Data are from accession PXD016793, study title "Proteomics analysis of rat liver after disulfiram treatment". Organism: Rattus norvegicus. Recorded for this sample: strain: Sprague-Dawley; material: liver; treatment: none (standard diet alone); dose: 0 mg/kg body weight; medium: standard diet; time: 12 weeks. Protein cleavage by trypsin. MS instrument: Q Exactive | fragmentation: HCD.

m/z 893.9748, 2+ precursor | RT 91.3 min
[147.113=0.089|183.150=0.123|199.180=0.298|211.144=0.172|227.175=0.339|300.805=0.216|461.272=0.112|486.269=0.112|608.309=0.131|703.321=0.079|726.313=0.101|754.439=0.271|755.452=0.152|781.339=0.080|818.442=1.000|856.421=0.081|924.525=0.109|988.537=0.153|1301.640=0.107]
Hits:
#1 ILASGDNQGIPIM(ox)SNIK 90%
Error: +3.1 ppm
Bond coverage: 7 of 16
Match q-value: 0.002
Order not shown by the fragments: A3-Q8, P11-I12, S14-I16
Matched peaks:
- y1, 147.113
- internal-IP-CO, 183.150
- a2, 199.180
- internal-IP, 211.144
- b2, 227.175
- y4, 461.272
- y9-NH3++, 486.269
- y5, 608.309
- y7, 818.442
- b9, 856.421
- y9, 988.537